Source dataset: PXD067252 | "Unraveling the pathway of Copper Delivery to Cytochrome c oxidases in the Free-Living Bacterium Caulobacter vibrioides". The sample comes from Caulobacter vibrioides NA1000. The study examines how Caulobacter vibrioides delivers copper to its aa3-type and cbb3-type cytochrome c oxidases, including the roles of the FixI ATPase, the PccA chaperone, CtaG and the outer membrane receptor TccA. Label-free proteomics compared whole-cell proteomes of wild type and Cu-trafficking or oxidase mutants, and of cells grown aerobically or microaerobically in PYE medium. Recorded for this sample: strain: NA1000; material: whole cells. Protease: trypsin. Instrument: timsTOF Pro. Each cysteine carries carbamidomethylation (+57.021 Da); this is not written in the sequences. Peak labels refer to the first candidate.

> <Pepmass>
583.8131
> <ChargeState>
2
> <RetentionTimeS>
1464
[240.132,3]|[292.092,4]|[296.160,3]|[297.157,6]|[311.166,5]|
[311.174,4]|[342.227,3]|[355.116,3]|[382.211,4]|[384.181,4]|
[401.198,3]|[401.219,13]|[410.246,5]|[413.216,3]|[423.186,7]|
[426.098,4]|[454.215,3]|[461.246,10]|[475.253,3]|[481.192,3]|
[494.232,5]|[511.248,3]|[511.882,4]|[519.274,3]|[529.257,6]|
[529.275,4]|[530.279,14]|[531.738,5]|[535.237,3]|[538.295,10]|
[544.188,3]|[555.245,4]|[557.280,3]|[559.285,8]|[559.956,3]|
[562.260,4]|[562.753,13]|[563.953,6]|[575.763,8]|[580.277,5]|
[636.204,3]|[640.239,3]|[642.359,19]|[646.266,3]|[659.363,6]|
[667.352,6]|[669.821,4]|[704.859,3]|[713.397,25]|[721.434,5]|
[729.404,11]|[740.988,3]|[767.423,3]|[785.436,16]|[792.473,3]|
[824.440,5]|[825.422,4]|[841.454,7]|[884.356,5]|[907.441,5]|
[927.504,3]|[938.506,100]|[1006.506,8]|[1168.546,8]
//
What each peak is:
mz,ion
297.157,internal PQA
401.219,y3
461.246,y8-NH3(2+)
529.275,y4
642.359,y5
713.397,y6
841.454,y7
938.506,y8
Peptide call: EVPQALQPER - 99%
Elemental formula: C50H83N15O17 | Calculated mass: 1165.6091 Da | Precursor mass error: +2.2 ppm | Share of listed intensity explained: 40% | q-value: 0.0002 | Order not shown by the fragments: E1-V2, P8-R10